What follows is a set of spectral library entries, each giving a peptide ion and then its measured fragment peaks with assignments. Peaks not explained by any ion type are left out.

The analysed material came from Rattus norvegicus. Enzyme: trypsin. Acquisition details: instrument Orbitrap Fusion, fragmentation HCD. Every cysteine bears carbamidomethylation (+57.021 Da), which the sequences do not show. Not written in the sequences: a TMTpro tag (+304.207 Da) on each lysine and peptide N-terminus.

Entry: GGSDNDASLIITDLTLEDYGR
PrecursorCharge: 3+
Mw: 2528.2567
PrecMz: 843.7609
m/z;I(rel);label
136.076;101;imm. Y
158.093;126;y1-NH3
159.077;48;internal AS
173.129;49;internal SL-CO
175.119;297;y1
187.144;103;internal IT-CO
197.129;72;internal IT-H2O
199.181;158;internal LI-CO
201.124;89;internal SL
215.114;110;y2-NH3
215.139;150;internal IT
217.082;57;internal TD
227.176;85;internal LI
230.078;124;internal DN
232.141;144;y2
305.215;49;cleaved tag
312.156;97;internal ITD-H2O
330.166;139;internal ITD
358.161;58;internal LED
362.236;172;b1
378.178;104;y3-NH3
395.204;970;y3
419.258;262;b2
488.280;60;b3-H2O
493.205;52;y4-NH3
506.291;363;b3
510.232;232;y4
621.318;470;b4
639.275;170;y5
735.361;244;b5
752.358;179;y6
833.359;55;b6-NH3
850.387;521;b6
853.406;248;y7
921.426;191;b7
966.492;346;y8
980.462;72;a8
990.447;1000;b8-H2O
1008.458;400;b8
1081.518;177;y9
1103.532;113;b9-H2O
1121.541;170;b9
1182.566;265;y10
1295.650;213;y11
1296.653;245;y11 isotope
1408.733;62;y12
1409.738;78;y12 isotope
Est. probability: 0.99

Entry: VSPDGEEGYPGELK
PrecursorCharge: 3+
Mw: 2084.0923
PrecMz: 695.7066
m/z;I(rel);label
136.076;1000;imm. Y
155.082;351;internal PG
159.077;36;internal GE-CO
169.061;30;internal GE-H2O
185.092;24;internal SP
187.072;166;internal GE
213.087;86;internal PD
241.082;38;internal EE-H2O
259.093;25;internal EE
270.109;81;internal PDG
284.124;381;internal PGE
298.104;45;internal GEE-H2O
300.156;28;internal GEL
305.215;216;cleaved tag
316.115;24;internal GEE
376.288;153;a1
397.209;62;internal PGEL
399.152;64;internal PDGE
404.284;485;b1
415.260;30;y5-H2O^2+
424.265;156;y5^2+
451.321;684;y1
463.321;28;a2
473.305;118;b2-H2O
491.316;594;b2
564.405;363;y2
675.438;28;y3-H2O
693.448;100;y3
703.396;321;b4
732.458;30;y4-H2O
750.469;344;y4
760.417;261;b5
847.521;447;y5
861.465;67;a6
871.451;38;b6-H2O
889.459;247;b6
990.506;36;a7
1018.503;125;b7
1075.525;270;b8
1210.591;59;a9
1238.588;27;b9
Est. probability: 0.99

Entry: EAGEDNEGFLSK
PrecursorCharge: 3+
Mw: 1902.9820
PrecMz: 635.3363
m/z;I(rel);label
120.081;1000;imm. F
173.129;19;internal LS-CO
177.103;77;internal GF-CO
187.072;86;internal GE
201.124;17;internal LS
205.097;41;internal GF
226.083;63;internal NE-H2O
227.067;33;internal ED-H2O
230.078;85;internal DN
244.093;77;internal NE
245.077;16;internal ED
283.104;30;internal NEG-H2O
284.088;43;internal GED-H2O
301.114;33;internal NEG
302.099;42;internal GED
305.215;147;cleaved tag
341.109;31;internal EDN-H2O
359.120;39;internal EDN
406.262;50;a1
434.258;448;b1
451.321;474;y1
477.300;39;a2
487.285;94;b2-H2O
505.295;366;b2
520.341;18;y2-H2O
538.353;958;y2
544.306;57;b3-H2O
562.317;315;b3
651.437;315;y3
663.365;55;a4
673.349;44;b4-H2O
691.359;316;b4
788.374;57;b5-H2O
798.506;16;y4
806.386;454;b5
855.525;50;y5
920.430;177;b6
1049.472;66;b7
1088.483;18;b8-H2O
1089.468;39;b8-NH3
1106.493;206;b8
Est. probability: 0.99

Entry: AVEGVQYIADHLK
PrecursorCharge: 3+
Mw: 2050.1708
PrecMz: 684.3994
m/z;I(rel);label
136.076;736;imm. Y
223.156;134;internal HL-CO
225.099;43;internal DH-CO
228.135;41;internal VQ
229.119;43;internal VE
251.151;95;internal HL
253.093;124;internal DH
286.140;45;internal VEG
305.215;239;cleaved tag
324.131;112;internal ADH
348.257;109;a1
351.236;83;y3^2+
376.252;316;b1
437.215;43;internal IADH
451.321;903;y1
475.321;413;b2
526.291;34;y11^3+
564.406;538;y2
604.365;279;b3
661.385;1000;b4
701.465;294;y3
732.459;160;a5
760.454;640;b5
816.490;139;y4
860.518;38;a6
887.529;207;y5
888.512;615;b6
1051.573;122;b7
1164.671;34;b8
1350.719;73;b10
Est. probability: 0.99